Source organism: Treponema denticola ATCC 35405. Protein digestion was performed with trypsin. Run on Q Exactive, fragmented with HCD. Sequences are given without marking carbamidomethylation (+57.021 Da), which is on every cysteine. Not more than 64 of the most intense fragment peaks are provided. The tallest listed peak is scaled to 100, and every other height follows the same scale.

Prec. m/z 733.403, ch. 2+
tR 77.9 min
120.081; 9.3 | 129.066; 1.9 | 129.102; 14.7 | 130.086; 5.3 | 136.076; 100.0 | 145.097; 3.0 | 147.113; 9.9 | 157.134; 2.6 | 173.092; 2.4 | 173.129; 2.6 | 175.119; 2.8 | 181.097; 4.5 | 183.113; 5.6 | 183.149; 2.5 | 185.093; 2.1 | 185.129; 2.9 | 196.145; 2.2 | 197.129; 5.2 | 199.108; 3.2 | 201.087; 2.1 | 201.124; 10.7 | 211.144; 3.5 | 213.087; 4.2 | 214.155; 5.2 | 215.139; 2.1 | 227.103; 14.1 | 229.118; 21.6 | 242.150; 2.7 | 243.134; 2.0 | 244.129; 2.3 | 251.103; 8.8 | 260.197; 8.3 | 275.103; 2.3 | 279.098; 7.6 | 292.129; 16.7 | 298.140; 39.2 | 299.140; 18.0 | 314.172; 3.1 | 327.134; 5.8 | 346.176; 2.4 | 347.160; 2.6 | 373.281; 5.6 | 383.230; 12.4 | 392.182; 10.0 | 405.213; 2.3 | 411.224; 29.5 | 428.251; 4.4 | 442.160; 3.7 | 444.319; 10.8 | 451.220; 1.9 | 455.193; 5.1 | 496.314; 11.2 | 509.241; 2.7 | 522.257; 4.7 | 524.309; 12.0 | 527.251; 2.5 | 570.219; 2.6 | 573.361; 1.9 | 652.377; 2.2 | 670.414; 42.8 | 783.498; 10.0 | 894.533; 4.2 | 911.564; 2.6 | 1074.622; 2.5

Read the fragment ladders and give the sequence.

The neutral mass is 1464.791 Da for the 2+ precursor at m/z 733.403.

Reading the y ions from the C-terminus, with water plus a proton (19.018) as the start:
y1 147.113: +128.095 = K
y2 260.197: +113.084 = L/I
y3 373.281: +113.084 = L/I
y4 444.319: +71.038 = A
y5 573.361: +129.042 = E
y6 670.414: +97.053 = P
y7 783.498: +113.084 = L/I
y8 911.564: +128.066 = Q
y9 1074.622: +163.058 = Y
The whole peptide (MH+) lies 391.18 above the last y ion, matching an unresolved gap

b series from the N-terminal end, starting value H+ (1.007):
b2 229.118: +228.111 = possibly D + L/I, or E + V, or M + P (order not shown)
b3 392.182: +163.064 = Y

Combined: [228.111 Da]YYQLPEALLK. These steps give only the mass of each gap. L = Leu or Ile.

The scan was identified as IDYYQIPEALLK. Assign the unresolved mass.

The gap of 228.111 is ID, calculated 228.111.
The peptide's calculated mass is 1464.786 Da.

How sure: almost certain
Fragment ions: 129.102: y1-H2O, 130.086: y1-NH3, 136.076: imm. Y, 147.113: y1, 157.134: internal AL-CO, 173.092: internal EA-CO, 183.149: internal IP-CO, 185.129: internal AL, 199.108: internal PE-CO, 201.087: internal EA, 201.124: a2, 211.144: internal IP, 214.155: internal QI-CO, 227.103: internal PE, 229.118: b2, 242.150: internal QI, 251.103: internal DY-CO, 260.197: y2, 279.098: internal DY, 292.129: internal YQ, 298.140: internal PEA, 299.140: internal YY-CO, 314.172: internal EAL, 327.134: internal YY, 373.281: y3, 392.182: b3, 405.213: internal YQI, 411.224: internal IPEA, 442.160: internal DYY, 444.319: y4, 455.193: internal YYQ, 524.309: internal PEALL, 570.219: internal DYYQ, 573.361: y5, 670.414: y6, 783.498: y7, 894.533: y8-NH3, 911.564: y8, 1074.622: y9